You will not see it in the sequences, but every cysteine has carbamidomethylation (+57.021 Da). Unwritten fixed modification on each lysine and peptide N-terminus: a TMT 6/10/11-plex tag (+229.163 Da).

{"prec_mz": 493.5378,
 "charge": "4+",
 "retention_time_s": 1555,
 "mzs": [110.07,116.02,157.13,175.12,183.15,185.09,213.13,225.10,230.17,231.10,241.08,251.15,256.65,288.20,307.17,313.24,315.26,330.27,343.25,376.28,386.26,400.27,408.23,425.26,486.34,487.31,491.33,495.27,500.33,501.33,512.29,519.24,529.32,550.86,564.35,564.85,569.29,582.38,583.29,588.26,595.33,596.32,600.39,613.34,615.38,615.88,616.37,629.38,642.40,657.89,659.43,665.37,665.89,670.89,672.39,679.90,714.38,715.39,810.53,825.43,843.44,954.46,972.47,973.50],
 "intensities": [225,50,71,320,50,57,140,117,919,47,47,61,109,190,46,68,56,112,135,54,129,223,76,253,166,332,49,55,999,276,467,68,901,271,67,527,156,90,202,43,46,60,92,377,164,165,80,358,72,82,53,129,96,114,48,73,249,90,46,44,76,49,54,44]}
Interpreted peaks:
175.12  y1
288.20  y2
425.26  y3
213.13  y3++
512.29  y4
256.65  y4++
613.34  y5
307.17  y5++
714.38  y6
843.44  y7
972.47  y8
665.37  y9++
343.25  b1
400.27  b2
529.32  b3
642.40  b4
500.33  b5++
564.85  b6++
629.38  b7++
679.90  b8++
408.23  y3-NH3
495.27  y4-NH3
595.33  y5-H2O
596.32  y5-NH3
825.43  y7-H2O
954.46  y8-H2O
491.33  b5-H2O++
670.89  b8-H2O++
315.26  a1
501.33  a3
225.10  int(SH)
231.10  int(ET)
251.15  int(HL)
487.31  int(KE)
582.38  int(EIK-H2O)
600.39  int(EIK)
110.07  immonium H
230.17  intact tag
First choice: IGEIKEETTSHLR
ID confidence: 99%
Chemical formula: C80[13C]8H149N21[15N]2O27; Calculated mass: 1970.1202 Da; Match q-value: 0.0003; Neutral mass: 1970.122 Da

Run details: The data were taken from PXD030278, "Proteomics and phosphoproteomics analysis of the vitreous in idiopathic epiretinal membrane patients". The sample was obtained from Homo sapiens. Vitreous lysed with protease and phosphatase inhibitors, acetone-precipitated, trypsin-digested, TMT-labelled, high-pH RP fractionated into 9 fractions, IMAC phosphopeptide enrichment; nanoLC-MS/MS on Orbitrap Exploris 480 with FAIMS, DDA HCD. Recorded for this sample: material: vitreous humor. The digest was prepared with trypsin. Instrument: Orbitrap Exploris 480, HCD.